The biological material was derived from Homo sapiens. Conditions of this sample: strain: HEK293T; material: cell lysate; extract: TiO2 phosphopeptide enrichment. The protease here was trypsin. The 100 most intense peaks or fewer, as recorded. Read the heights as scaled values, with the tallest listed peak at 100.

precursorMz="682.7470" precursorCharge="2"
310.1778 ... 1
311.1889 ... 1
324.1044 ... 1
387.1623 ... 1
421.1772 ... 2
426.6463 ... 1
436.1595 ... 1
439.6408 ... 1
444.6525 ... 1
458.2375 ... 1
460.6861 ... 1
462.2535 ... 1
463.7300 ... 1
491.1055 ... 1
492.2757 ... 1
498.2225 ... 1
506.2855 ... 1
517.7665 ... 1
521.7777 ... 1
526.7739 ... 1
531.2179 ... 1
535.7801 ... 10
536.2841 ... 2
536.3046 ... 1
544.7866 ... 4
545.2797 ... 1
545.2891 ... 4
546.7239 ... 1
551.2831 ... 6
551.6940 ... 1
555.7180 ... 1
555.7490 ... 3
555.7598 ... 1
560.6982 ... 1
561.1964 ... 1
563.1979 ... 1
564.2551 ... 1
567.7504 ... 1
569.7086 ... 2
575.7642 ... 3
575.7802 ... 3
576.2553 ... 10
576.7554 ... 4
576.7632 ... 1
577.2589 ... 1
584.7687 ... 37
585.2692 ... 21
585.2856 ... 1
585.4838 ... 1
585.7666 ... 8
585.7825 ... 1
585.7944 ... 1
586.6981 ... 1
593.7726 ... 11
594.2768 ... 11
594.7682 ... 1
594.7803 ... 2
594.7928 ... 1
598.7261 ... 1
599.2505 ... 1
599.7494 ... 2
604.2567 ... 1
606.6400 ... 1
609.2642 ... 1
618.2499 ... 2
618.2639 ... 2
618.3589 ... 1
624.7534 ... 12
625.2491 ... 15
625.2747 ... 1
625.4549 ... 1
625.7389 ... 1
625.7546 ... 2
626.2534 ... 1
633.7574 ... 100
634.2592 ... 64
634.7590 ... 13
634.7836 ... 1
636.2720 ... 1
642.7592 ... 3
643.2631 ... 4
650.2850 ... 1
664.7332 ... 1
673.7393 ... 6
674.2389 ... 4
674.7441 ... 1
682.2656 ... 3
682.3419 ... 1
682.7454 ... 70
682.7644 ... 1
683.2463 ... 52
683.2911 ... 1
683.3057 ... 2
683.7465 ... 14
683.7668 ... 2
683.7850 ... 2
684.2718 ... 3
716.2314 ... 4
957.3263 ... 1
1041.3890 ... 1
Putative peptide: S(ph)VGGDSDTEDM(ox)R [45%] / SVGGDS(ph)DTEDM(ox)R [10%]
The peaks do not settle the modification site.
Measured neutral mass: 1363.479 Da
Ions assigned (first sequence):
parent-H3PO4++ 633.7574
parent-H3PO4++ M+1 634.2592
parent-H3PO4++ M+2 634.7590
parent-H2O++ 673.7393
parent-H2O++ M+1 674.2389
parent-H2O++ M+2 674.7441
y9+ 1041.3890